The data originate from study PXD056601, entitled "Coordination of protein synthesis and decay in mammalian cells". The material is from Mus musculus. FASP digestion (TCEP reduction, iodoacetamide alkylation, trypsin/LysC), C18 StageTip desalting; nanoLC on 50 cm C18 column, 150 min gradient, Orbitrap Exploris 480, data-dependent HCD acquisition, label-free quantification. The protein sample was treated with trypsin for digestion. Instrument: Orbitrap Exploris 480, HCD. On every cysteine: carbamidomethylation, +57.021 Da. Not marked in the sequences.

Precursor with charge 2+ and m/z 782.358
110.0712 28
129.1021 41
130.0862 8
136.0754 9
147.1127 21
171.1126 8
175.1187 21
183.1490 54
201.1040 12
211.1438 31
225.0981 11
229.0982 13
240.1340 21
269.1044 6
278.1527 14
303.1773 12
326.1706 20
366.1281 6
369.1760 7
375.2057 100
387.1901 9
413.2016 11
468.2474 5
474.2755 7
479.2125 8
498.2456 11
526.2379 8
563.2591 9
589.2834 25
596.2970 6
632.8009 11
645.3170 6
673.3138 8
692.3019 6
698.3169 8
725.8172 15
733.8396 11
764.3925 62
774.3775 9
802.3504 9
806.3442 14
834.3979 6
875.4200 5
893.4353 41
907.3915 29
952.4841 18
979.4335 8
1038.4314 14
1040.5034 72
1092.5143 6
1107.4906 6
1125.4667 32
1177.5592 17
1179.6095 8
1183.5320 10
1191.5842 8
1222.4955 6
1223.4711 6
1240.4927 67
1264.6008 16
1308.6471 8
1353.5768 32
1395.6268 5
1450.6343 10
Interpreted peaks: 175.12: y1 | 183.15: a2 | 211.14: b2 | 303.18: y2 | 326.17: int. PID | 413.20: int. PIDS | 563.26: y4 | 692.30: y5 | 725.82: y12 2+ | 806.34: y6 | 907.39: y7 | 1038.43: y8 | 1125.47: y9 | 1223.47: y10-NH3 | 1240.49: y10 | 1353.58: y11 | 1450.63: y12
Matches:
#1 IPIDSMTNEMEQR, high
Molecular formula: C63H106N18O24S2
Calculated monoisotopic mass: 1562.7069 Da
Share of listed intensity explained: 34%
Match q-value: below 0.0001
Protein: Integrator complex subunit 7 (Ints7, Q7TQK1)
Precursor neutral mass: 1562.701 Da